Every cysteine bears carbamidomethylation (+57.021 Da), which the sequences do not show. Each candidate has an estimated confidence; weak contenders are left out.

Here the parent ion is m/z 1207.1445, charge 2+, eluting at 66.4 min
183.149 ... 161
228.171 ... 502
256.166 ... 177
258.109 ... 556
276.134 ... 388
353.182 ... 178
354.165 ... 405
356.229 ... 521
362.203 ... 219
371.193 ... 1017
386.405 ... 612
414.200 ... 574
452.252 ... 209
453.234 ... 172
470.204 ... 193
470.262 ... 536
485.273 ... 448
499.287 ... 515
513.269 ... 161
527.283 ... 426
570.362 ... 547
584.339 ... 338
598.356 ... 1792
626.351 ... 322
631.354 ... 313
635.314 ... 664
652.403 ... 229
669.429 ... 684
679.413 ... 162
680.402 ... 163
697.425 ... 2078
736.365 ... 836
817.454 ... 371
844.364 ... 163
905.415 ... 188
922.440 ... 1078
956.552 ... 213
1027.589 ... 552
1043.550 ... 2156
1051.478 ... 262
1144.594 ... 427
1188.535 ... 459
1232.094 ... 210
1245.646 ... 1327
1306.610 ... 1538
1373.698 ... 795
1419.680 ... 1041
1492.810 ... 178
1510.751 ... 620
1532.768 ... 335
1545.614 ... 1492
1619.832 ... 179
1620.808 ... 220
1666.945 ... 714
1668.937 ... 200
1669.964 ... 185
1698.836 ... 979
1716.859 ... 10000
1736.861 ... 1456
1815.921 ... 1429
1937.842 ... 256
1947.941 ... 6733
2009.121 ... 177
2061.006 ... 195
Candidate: VKQEIVPSLLTPGEWTSWNTK (confidence 0.99)
Calculated mass: 2412.2689 Da | Share of listed intensity explained: 56% | Backbone bonds with an ion: 14 of 20 | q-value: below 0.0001
Matched peaks:
183.149 ... 161 ?
228.171 ... 502 b2
256.166 ... 177 ?
258.109 ... 556 internal-QE
276.134 ... 388 ?
353.182 ... 178 internal-QEI-H2O
354.165 ... 405 ?
356.229 ... 521 b3
362.203 ... 219 y3
371.193 ... 1017 internal-QEI
386.405 ... 612 ?
414.200 ... 574 ?
452.252 ... 209 ?
453.234 ... 172 ?
470.204 ... 193 internal-PGEW
470.262 ... 536 internal-QEIV
485.273 ... 448 b4
499.287 ... 515 internal-KQEI
513.269 ... 161 ?
527.283 ... 426 ?
570.362 ... 547 a5
584.339 ... 338 ?
598.356 ... 1792 b5
626.351 ... 322 ?
631.354 ... 313 ?
635.314 ... 664 y5
652.403 ... 229 ?
669.429 ... 684 a6
679.413 ... 162 b6-H2O
680.402 ... 163 b6-NH3
697.425 ... 2078 b6
736.365 ... 836 y6
817.454 ... 371 ?
844.364 ... 163 ?
905.415 ... 188 y7-NH3
922.440 ... 1078 y7
956.552 ... 213 ?
1027.589 ... 552 ?
1043.550 ... 2156 ?
1051.478 ... 262 y8
1144.594 ... 427 ?
1188.535 ... 459 y10-NH3
1232.094 ... 210 ?
1245.646 ... 1327 ?
1306.610 ... 1538 y11
1373.698 ... 795 ?
1419.680 ... 1041 y12
1492.810 ... 178 ?
1510.751 ... 620 ?
1532.768 ... 335 y13
1545.614 ... 1492 ?
1619.832 ... 179 y14
1620.808 ... 220 ?
1666.945 ... 714 ?
1668.937 ... 200 ?
1669.964 ... 185 ?
1698.836 ... 979 y15-H2O
1716.859 ... 10000 y15
1736.861 ... 1456 ?
1815.921 ... 1429 y16
1937.842 ... 256 ?
1947.941 ... 6733 ?
2009.121 ... 177 ?
2061.006 ... 195 ?
Another precursor seems to contribute: AGFFSTVSYSLGDEVIPNPEHQTTPESVTVQQR (3+, m/z 1207.59): b3 276.134, y5 631.354, y7 817.454, y9 1043.550, y10 1144.594, y11 1245.646, y12 1373.698, y13 1510.751, y15 1736.861, y17 1947.941

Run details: Peptides were produced with trypsin as the protease. The experiment used Q Exactive as its mass spectrometer.